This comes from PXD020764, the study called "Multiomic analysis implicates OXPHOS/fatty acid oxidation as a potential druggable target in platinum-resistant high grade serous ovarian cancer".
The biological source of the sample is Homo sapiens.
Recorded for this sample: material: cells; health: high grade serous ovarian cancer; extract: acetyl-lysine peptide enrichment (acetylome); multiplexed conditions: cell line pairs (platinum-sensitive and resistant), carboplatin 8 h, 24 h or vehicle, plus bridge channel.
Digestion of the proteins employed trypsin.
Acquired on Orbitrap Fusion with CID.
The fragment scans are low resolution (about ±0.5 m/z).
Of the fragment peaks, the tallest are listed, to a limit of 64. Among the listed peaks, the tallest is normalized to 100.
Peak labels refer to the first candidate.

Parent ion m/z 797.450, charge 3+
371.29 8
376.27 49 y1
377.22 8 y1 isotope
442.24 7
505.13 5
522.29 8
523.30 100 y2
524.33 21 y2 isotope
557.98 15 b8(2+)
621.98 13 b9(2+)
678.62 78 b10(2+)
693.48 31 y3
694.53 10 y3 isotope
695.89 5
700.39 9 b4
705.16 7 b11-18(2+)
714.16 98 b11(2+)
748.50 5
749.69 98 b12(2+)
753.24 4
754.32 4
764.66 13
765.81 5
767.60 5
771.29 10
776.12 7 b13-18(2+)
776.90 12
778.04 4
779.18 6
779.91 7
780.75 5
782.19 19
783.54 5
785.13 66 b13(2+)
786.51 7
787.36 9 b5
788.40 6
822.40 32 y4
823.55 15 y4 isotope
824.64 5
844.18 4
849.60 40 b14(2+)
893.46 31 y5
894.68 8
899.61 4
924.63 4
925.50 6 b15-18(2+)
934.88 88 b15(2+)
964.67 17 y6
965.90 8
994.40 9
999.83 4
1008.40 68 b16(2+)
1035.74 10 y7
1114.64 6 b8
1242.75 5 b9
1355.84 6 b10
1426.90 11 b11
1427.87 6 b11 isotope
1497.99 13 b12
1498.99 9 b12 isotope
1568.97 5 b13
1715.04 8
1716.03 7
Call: (tmt)-IEDLSQQAQLAAAEK(ac)FK(tmt), confident
Mods: a TMT 6/10/11-plex tag on the N-terminus, acetylation on K15 and a TMT 6/10/11-plex tag on K17
Chemical formula: C101[13C]8H178N24[15N]2O33
Monoisotopic mass: 2389.3259 Da
Explained intensity: 82%
Backbone bonds with an ion: 11 of 16
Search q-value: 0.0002
Source protein: Nascent polypeptide-associated complex subunit alpha (NACA, Q13765)
Taxon: Homo sapiens
Precursor neutral mass: 2389.328 Da
Residues the ladder does not order: I1-L4, Q6-A8